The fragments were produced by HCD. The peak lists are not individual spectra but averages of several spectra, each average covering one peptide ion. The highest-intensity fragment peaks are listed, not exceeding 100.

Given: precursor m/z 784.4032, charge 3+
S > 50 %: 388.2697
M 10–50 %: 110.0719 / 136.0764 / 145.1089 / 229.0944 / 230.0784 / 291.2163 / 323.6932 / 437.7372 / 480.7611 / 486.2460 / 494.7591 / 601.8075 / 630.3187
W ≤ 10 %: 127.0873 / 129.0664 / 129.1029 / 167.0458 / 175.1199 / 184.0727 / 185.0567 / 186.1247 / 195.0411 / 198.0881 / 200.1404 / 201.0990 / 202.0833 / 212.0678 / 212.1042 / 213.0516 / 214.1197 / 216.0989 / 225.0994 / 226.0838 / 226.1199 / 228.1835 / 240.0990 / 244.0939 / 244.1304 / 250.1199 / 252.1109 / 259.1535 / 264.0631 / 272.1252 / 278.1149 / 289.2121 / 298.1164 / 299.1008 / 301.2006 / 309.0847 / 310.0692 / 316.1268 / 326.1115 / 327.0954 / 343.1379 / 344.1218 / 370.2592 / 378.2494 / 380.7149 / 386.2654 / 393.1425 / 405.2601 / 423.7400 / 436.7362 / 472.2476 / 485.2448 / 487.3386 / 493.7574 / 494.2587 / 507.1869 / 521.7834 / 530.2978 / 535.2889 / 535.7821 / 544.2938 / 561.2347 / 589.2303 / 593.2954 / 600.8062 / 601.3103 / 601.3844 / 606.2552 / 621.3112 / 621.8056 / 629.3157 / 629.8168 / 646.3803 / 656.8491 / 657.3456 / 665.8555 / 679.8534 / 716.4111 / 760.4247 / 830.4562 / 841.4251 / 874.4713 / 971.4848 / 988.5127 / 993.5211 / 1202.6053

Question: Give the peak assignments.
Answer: 291.2163 = y1+ | 388.2697 = y2+ | 487.3386 = y3+ | 601.3844 = y4+ | 716.4111 = y5+ | 830.4562 = y6+ | 993.5211 = y7+ | 646.3803 = b3+ | 323.6932 = b3++ | 760.4247 = b4+ | 380.7149 = b4++ | 874.4713 = b5+ | 437.7372 = b5++ | 988.5127 = b6+ | 494.7591 = b6++ | 544.2938 = b7++ | 1202.6053 = b8+ | 601.8075 = b8++ | 630.3187 = b9++ | 679.8534 = b10++ | 370.2592 = y2-H2O+ | 186.1247 = y2-NH3++ | 971.4848 = b6-NH3+ | 486.2460 = b6-NH3++ | 535.2889 = b7-H2O++ | 535.7821 = b7-NH3++ | 593.2954 = b8-NH3++ | 621.3112 = b9-H2O++ | 621.8056 = b9-NH3++ | 201.0990 = int. NN-CO | 202.0833 = int. ND-CO | 214.1197 = int. NV | 229.0944 = int. NN | 230.0784 = int. ND | 250.1199 = int. YN-CO | 272.1252 = int. VDG | 278.1149 = int. YN | 343.1379 = int. NNN | 344.1218 = int. NDN | 393.1425 = int. YND | 507.1869 = int. YNDN | 136.0764 = immonium Y | 145.1089 = intact tag

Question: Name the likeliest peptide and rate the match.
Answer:
  [iTRAQ4plex]-K[iTRAQ4plex]NDNNNVDGVYNDNVPK[iTRAQ4plex] [0.99]

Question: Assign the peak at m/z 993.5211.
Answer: That peak, m/z 993.5211, is y7+: the last 7 residues (YNDNVPK), charge 1+.

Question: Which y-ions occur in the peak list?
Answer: y1, y2, y3, y4, y5, y6 and y7.

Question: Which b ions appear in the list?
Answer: b3, b4, b5, b6, b7, b8, b9 and b10.